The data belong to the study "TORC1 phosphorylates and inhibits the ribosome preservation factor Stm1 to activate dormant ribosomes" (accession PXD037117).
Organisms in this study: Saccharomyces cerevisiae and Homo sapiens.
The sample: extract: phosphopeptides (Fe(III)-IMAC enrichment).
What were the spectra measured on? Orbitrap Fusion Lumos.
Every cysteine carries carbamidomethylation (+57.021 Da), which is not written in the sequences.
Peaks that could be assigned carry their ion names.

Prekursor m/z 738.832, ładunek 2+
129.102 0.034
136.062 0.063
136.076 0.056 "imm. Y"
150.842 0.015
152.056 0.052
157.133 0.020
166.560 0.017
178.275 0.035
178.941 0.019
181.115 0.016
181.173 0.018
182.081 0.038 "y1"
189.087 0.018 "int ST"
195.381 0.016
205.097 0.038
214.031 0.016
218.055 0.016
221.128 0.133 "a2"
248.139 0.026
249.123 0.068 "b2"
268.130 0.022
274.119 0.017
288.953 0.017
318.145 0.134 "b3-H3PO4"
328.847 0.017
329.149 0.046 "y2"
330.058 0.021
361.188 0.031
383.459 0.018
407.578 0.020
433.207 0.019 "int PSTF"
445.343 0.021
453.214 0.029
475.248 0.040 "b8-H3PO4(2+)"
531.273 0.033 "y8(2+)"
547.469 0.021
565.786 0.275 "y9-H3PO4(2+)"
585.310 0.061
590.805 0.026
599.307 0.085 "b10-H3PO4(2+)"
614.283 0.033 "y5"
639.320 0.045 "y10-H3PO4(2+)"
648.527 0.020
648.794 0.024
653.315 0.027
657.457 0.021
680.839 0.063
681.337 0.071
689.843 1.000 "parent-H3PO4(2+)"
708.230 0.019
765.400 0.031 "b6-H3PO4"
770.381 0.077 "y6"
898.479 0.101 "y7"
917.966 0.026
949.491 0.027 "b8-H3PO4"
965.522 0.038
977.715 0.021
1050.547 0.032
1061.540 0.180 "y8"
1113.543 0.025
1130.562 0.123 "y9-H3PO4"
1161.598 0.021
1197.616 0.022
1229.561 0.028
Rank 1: TFS[Phospho]YKRPSTFY, confident
Formula: C67H94N15O21P
Matched intensity: 68%
Observed mass: 1475.649 Da